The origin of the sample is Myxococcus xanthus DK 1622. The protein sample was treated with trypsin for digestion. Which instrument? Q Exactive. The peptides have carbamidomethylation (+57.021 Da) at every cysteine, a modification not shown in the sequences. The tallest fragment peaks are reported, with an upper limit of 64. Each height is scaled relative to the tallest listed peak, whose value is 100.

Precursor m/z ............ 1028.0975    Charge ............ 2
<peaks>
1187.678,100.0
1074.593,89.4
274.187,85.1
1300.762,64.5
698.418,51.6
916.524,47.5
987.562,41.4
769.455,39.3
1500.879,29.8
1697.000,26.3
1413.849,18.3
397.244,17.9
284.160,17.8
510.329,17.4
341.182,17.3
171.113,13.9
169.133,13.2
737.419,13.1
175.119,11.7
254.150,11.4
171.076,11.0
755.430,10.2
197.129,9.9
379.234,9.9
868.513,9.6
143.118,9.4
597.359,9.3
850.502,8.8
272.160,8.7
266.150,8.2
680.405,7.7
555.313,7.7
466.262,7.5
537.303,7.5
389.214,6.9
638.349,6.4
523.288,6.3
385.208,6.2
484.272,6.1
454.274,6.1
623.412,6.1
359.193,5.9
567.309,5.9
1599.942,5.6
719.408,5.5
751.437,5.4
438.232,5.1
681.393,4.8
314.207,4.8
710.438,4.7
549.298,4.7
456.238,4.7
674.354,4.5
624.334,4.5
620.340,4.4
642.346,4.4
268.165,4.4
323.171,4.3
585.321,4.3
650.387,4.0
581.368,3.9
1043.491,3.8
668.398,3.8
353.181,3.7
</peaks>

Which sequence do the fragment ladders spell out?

The 2+ precursor at m/z 1028.0975 corresponds to a neutral mass of 2054.180 Da.

For the y series, read from the C-terminus and start from water plus a proton (19.018):
y1 175.119: +156.101 = R
y2 274.187: +99.068 = V
y3 389.214: +115.027 = D
y? 698.418: +309.204 = an unresolved gap
y? 769.455: +71.037 = A
y? 916.524: +147.069 = F
y? 987.562: +71.038 = A
y? 1074.593: +87.031 = S
y? 1187.678: +113.085 = L/I
y? 1300.762: +113.084 = L/I
y? 1413.849: +113.087 = L/I
y? 1500.879: +87.030 = S
y? 1599.942: +99.063 = V
y? 1697.000: +97.058 = P
MH+ exceeds the last y ion by 358.19, corresponding to an unresolved gap

b series read N-terminus first; origin at a proton (1.007):
b2 171.113: +170.106 = a mass that would fit A + V, or G + L/I
b3 272.160: +101.047 = T
b4 359.193: +87.033 = S
b6 555.313: +196.120 = a mass that would fit P + V
b7 642.346: +87.033 = S
b8 755.430: +113.084 = L/I
b9 868.513: +113.083 = L/I

Result: [170.106]TSPVSLLLSAFA[309.204]DVR, incomplete where a mass is shown. Any L could be I.

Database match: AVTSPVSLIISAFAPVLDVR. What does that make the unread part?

170.106 = AV (calculated 170.106)
309.204 = PVL (calculated 309.205)
Total: 2054.178 Da calculated, 2054.180 Da from the precursor.

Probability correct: 0.99
Marked peaks:
- 175.12: y1
- 274.19: y2
- 389.21: y3
- 698.42: y6
- 769.46: y7
- 916.52: y8
- 987.56: y9
- 1074.59: y10
- 1187.68: y11
- 1300.76: y12
- 1413.85: y13
- 1500.88: y14
- 1599.94: y15
- 1697.00: y16
- 171.11: b2
- 272.16: b3
- 359.19: b4
- 555.31: b6
- 642.35: b7
- 755.43: b8
- 868.51: b9
- 680.41: y6-H2O
- 681.39: y6-NH3
- 254.15: b3-H2O
- 341.18: b4-H2O
- 438.23: b5-H2O
- 537.30: b6-H2O
- 624.33: b7-H2O
- 737.42: b8-H2O
- 850.50: b9-H2O
- 143.12: a2
- 169.13: int(PV-CO)
- 197.13: int(PV)
- 266.15: int(SPV-H2O)
- 268.17: int(APV)
- 284.16: int(SPV)
- 314.21: int(SLI)
- 385.21: int(VTSP)
- 397.24: int(PVSL)
- 510.33: int(PVSLI)
- 623.41: int(PVSLII)